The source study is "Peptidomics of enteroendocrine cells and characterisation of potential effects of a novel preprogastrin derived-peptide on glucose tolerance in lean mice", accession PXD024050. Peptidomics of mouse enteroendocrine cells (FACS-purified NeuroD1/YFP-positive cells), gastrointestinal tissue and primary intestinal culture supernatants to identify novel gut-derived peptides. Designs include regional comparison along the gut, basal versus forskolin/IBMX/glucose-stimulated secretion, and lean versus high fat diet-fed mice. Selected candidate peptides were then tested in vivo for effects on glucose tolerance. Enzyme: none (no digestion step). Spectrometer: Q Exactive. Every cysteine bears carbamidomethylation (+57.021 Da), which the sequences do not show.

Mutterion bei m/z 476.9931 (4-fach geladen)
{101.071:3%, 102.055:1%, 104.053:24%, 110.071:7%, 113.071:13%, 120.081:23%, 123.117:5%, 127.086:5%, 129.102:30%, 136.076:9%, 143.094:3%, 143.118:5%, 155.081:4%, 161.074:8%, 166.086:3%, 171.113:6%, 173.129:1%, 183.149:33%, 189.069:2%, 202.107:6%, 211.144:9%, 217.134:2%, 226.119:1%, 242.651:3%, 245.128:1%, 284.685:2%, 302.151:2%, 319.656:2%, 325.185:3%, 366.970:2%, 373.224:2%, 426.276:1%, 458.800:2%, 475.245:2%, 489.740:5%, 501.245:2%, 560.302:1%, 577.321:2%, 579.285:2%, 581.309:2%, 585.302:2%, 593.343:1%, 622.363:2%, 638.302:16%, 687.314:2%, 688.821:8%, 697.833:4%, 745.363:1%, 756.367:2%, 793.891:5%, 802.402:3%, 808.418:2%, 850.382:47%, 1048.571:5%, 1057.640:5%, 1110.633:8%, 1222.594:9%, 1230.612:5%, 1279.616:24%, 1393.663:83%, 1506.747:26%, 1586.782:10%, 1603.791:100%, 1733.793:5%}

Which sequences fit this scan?
LGMPINGPFKPDHYRY
P(correct): 99%
Competing matches: none in contention

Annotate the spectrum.
ion	m/z
y3	501.245
y4	638.302
y4++	319.656
y6	850.382
y7++	489.740
y9	1222.594
y10	1279.616
y11	1393.663
y12	1506.747
y13	1603.791
y13++	802.402
b2	171.113
b3	302.151
y11-NH3++	688.821
y12-NH3++	745.363
y13-NH3	1586.782
y13-NH3++	793.891
a2	143.118
int. GP-CO	127.086
int. GP	155.081
int. GM-CO	161.074
int. PI-CO	183.149
int. GM	189.069
int. PI	211.144
int. PF-CO	217.134
int. PF	245.128
int. PIN	325.185
int. PFK	373.224
int. PFKPD	585.302
Imm-M	104.053
Imm-H	110.071
Imm-F	120.081
Imm-Y	136.076

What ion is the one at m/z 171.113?
m/z 171.113 = b2; the first 2 residues (LG), charge 1+.

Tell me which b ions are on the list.
b2 and b3.

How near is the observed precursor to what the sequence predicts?
The theoretical m/z is 476.9924, which gives an error of +1.6 ppm.

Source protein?
Adenosylhomocysteinase (Ahcy, P50247), residues 417 to 432 (not unique: other genes encoding it, 2).